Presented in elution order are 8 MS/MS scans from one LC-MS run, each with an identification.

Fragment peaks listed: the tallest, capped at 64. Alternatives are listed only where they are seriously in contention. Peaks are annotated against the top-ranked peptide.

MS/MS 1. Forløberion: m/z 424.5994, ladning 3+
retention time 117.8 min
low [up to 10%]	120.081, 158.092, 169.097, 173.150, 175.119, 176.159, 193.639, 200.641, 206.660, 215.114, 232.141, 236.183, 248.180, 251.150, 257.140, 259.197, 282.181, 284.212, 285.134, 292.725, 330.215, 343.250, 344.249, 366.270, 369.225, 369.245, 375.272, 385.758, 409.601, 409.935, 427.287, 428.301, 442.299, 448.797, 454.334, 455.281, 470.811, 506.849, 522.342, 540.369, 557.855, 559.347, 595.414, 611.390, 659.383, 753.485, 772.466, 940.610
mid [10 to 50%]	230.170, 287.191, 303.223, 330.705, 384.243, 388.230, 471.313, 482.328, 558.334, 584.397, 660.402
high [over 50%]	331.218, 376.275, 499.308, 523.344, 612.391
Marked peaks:
imm F 120.081
int PA 169.097
cleaved tag 230.170
int LH 251.150
int HF-CO 257.140
y5+++ 282.181
int HF 285.134
a1 303.223
y3++ 330.705
b1 331.218
y1 376.275
a3 471.313
b3 499.308
y2 523.344
a4 584.397
b4 612.391
y3 660.402
Match: [TMT6plex]-TPALHFK[TMT6plex] - 0.95
Bonds covered: 6 of 6 | Taxon: Homo sapiens
Apparently also in the isolation window: [TMT6plex]-RLITGLGVGR (3+), giving y1 175.119, y2 232.141, y4 388.230, y6 558.334, y7 659.383, y8 772.466, b7 940.610

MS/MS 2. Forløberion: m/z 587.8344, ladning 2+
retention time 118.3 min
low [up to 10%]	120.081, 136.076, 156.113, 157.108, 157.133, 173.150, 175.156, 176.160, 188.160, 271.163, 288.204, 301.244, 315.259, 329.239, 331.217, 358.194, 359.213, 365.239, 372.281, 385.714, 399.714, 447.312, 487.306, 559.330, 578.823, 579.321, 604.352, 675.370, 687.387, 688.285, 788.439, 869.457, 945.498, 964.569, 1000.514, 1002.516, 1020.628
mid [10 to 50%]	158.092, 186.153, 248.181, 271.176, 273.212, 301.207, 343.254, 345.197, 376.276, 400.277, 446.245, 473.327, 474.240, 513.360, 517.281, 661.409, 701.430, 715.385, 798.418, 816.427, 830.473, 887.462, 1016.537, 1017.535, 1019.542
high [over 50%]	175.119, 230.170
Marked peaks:
y1-H2O 157.108
y1-NH3 158.092
y1 175.119
cleaved tag 230.170
y2-NH3 271.176
y2 288.204
b1 345.197
a2 446.245
b2 474.240
a3 559.330
p-NH3++ 579.321
a4 687.387
y6 701.430
b4 715.385
a5 788.439
b5-H2O 798.418
b5 816.427
y7 830.473
b6-H2O 869.457
b6 887.462
Match: [TMT6plex]-DELQTALR - 0.99
Bonds covered: 6 of 7 | Taxon: Homo sapiens

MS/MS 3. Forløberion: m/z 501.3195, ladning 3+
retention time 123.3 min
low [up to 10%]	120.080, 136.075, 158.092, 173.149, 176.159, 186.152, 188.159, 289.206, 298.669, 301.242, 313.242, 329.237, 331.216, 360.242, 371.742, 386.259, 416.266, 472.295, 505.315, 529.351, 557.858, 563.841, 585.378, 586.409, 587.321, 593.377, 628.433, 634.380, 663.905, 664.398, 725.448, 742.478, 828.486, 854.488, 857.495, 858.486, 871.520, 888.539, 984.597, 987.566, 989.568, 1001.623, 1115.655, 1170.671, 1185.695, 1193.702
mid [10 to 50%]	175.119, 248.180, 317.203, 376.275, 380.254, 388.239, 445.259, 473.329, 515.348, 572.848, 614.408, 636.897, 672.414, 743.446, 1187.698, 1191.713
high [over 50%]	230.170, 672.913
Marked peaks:
cleaved tag 230.170
a1 289.206
b1 317.203
a2 360.242
y4-NH3++ 371.742
y1 376.275
y4++ 380.254
b2 388.239
a3 473.329
y2-NH3 515.348
y7++ 557.858
b8++ 563.841
a4 586.409
y8++ 593.377
b4 614.408
y3-NH3 628.433
b5-H2O 725.448
y4-NH3 742.478
b5 743.446
b6 857.495
y5-NH3 871.520
y5 888.539
y6-NH3 984.597
y6 1001.623
Match: [TMT6plex]-SAIIENLRK[TMT6plex] - 0.99
Bonds covered: 7 of 8 | Taxon: Homo sapiens

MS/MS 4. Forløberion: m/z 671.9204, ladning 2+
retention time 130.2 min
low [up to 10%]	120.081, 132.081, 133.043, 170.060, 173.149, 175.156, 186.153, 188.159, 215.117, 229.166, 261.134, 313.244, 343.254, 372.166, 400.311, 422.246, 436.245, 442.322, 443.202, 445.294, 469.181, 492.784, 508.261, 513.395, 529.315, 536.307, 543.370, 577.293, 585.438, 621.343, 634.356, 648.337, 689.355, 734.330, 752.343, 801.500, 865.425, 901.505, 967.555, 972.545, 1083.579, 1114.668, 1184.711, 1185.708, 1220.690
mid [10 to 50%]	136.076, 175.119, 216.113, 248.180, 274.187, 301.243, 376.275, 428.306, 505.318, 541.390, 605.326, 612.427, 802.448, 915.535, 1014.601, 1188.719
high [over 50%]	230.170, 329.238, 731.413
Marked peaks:
cleaved tag 230.170
a1 301.243
b1 329.238
y1 376.275
a2 400.311
b2 428.306
y2 505.318
a3 513.395
b3 541.390
b4 612.427
y3 634.356
y4 731.413
y5 802.448
y6 915.535
y7 1014.601
Match: [TMT6plex]-VVLAPEEK[TMT6plex] - 0.99
Bonds covered: 7 of 7

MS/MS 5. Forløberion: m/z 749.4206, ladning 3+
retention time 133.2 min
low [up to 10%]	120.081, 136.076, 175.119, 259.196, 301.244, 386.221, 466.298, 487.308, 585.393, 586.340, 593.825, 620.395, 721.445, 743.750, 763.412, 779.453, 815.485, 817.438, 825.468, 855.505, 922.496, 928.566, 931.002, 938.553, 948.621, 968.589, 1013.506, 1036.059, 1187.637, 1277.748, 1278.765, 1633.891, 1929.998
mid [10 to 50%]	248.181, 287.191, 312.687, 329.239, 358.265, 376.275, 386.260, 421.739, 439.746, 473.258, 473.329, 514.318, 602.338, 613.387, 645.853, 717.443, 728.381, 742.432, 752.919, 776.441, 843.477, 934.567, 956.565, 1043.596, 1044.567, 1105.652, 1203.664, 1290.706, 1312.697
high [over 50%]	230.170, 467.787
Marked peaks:
imm F 120.081
cleaved tag 230.170
a1 259.196
b1 287.191
a2 358.265
y1 376.275
b2 386.260
y6++ 467.787
y2 473.329
b3 514.318
a4 585.393
y9-NH3++ 593.825
y9++ 602.338
b4 613.387
y3 620.395
y10++ 645.853
y4 721.445
b5 742.432
p-NH3+++ 743.750
y12++ 752.919
b13++ 763.412
a6 815.485
y13++ 817.438
b6-H2O 825.468
b6 843.477
y15-NH3++ 922.496
a7 928.566
y15++ 931.002
y6 934.567
b7-H2O 938.553
b7 956.565
b8 1043.596
y9 1203.664
y10 1290.706
b11 1312.697
Match: [TMT6plex]-GVQVETISPGDGRTFPK[TMT6plex] - 0.99
Bonds covered: 13 of 16 | Taxon: Homo sapiens

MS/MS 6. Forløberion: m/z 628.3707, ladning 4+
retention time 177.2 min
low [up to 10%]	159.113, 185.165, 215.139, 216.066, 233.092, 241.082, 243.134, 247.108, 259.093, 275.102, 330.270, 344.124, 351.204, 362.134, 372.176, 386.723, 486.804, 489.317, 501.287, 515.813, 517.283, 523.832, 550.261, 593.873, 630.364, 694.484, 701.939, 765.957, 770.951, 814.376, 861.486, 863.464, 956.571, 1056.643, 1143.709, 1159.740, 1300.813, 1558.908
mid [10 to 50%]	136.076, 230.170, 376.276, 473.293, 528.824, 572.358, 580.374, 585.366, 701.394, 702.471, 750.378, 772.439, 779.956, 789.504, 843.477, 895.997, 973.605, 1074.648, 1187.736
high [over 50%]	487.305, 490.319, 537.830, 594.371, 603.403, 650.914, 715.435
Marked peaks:
imm Y 136.076
int TL 215.139
cleaved tag 230.170
int EE-H2O 241.082
int LE 243.134
int EE 259.093
int LEE 372.176
y1 376.276
y2-NH3 473.293
b6++ 487.305
y2 490.319
b7-H2O++ 528.824
b7++ 537.830
b8-H2O++ 585.366
b8++ 594.371
y3 603.403
b9++ 650.914
b4-NH3 694.484
y4 702.471
b10++ 715.435
b11-H2O++ 770.951
b11++ 779.956
y5 789.504
b12++ 861.486
b13-H2O++ 895.997
b6-NH3 956.571
b6 973.605
b7-H2O 1056.643
b7 1074.648
a8 1159.740
b8 1187.736
b9 1300.813
b11 1558.908
Match: [TMT6plex]-RIVLFDTLLEEYSVLNK[TMT6plex] - 0.99
Bonds covered: 11 of 16 | Taxon: Homo sapiens

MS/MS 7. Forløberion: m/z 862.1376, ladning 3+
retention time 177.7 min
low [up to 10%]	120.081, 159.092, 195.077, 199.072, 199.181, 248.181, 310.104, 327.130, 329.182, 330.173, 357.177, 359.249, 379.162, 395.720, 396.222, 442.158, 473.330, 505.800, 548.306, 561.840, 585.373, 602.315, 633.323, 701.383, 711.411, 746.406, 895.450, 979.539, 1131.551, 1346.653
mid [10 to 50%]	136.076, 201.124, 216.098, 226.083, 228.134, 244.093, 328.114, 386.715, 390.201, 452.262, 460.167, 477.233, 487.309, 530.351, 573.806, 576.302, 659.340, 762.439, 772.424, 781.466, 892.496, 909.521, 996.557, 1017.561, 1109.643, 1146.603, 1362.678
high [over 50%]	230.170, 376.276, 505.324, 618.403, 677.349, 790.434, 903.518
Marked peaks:
imm Y 136.076
int VT 201.124
int SQ 216.098
int NE-H2O 226.083
int LN 228.134
cleaved tag 230.170
int NE 244.093
int LSQ 329.182
int LNE 357.177
y1-NH3 359.249
y1 376.276
int SQY 379.162
b1 390.201
int NETD 460.167
b2 477.233
y2-H2O 487.309
y2 505.324
a3 548.306
b3 576.302
y3 618.403
b4-H2O 659.340
b4 677.349
a5 762.439
b5-H2O 772.424
y4 781.466
b5 790.434
y5-NH3 892.496
b6 903.518
y5 909.521
y6-NH3 979.539
y6 996.557
b7 1017.561
y7 1109.643
b8 1146.603
b10 1362.678
Match: [TMT6plex]-C[Carbamidomethyl]SVTLLNETDILSQYLEK[TMT6plex] - 0.99
Bonds covered: 16 of 17 | Taxon: Homo sapiens

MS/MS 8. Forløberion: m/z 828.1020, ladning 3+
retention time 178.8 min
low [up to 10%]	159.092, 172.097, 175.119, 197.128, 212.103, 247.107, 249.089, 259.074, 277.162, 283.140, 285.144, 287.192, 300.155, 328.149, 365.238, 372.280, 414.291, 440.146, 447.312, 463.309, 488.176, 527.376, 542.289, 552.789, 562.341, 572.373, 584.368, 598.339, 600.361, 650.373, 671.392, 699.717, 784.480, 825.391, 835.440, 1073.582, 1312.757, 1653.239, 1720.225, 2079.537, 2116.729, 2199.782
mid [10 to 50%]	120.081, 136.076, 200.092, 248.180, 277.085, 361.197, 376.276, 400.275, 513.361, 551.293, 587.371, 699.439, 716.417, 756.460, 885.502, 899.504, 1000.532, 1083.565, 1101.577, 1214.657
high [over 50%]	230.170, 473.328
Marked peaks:
imm Y 136.076
imm W 159.092
int NP 212.103
cleaved tag 230.170
int M[Oxidation]E-CO 249.089
int M[Oxidation]E-H2O 259.074
int M[Oxidation]E 277.085
b1 287.192
a2 372.280
y1 376.276
b2 400.275
int M[Oxidation]EY 440.146
y2 473.328
int WGED 488.176
b3 513.361
y7-NH3++ 552.789
y3 587.371
b4 699.439
y4 716.417
b5 756.460
b6 885.502
b7 1000.532
a8 1073.582
b8-H2O 1083.565
b8 1101.577
b9 1214.657
Match: [TMT6plex]-GIIWGEDTLM[Oxidation]EYLENPK[TMT6plex] - 0.99
Bonds covered: 13 of 16 | Taxon: Homo sapiens

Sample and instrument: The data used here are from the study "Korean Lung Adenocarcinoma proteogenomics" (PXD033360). The sample is from Homo sapiens. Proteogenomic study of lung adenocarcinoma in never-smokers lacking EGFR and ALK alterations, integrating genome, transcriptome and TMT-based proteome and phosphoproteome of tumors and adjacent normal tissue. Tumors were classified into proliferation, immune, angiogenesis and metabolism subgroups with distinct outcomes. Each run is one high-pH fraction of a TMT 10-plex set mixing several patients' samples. Experimental condition: material: lung tissue; clinical group: never-smoker lung adenocarcinoma without EGFR or ALK alteration; extract: tryptic peptides, high-pH reversed-phase fraction, global proteome; fraction: 22. Peptides were generated by digestion with trypsin. How were the spectra acquired? On Q Exactive, using HCD.